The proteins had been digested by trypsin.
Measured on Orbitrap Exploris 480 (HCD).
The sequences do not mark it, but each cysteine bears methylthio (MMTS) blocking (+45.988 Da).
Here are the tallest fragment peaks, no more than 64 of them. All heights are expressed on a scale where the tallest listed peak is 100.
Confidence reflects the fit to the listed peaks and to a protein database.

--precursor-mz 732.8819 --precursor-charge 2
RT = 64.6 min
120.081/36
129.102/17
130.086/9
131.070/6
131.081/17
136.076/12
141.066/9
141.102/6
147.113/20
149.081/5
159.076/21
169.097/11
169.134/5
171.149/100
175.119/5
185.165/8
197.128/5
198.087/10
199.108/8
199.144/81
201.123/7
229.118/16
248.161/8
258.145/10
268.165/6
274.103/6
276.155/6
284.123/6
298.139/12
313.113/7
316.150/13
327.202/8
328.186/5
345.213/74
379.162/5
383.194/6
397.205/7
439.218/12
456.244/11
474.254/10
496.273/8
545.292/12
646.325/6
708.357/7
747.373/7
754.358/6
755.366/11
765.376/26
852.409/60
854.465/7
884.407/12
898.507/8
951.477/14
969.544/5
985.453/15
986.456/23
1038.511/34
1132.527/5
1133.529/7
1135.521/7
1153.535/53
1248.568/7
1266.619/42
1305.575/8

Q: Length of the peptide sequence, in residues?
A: A total of 14 residues.

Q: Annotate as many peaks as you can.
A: 171.15 is a2; 199.14 is b2; 345.21 is y3; 852.41 is y8; 1153.54 is y11; 1266.62 is y12; 1038.51 is y10; 765.38 is y7; 147.11 is y1; 129.10 is y1-H2O; 229.12 is int. ID; 951.48 is y9; 316.15 is int. IDS; 298.14 is int. AEP; 545.29 is y5; 136.08 is Imm-Y; 456.24 is y4-H2O; 474.25 is y4; 130.09 is y1-NH3; 199.11 is int. PT; 248.16 is y2; 327.20 is y3-H2O; 496.27 is b5-H2O; 747.37 is y7-H2O; 1135.52 is y11-H2O; 708.36 is y6; 201.12 is int. ID-CO; 383.19 is y7(2+); 379.16 is int. SGYA; 328.19 is y3-NH3

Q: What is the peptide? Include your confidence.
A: VVIDSVSGYAEPTK, probability 99%

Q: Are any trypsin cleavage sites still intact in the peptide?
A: It has none.

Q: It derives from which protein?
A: ABC transporter domain-containing protein (AXG93_4022s1190, A0A176VZB6), residues 95 to 108.

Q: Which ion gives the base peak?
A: The ion at m/z 171.149 is a2, corresponding to the first 2 residues (VV), charge 1+, minus CO.

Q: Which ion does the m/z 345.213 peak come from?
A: It is y3 at m/z 345.213: the last 3 residues (PTK), charge 1+.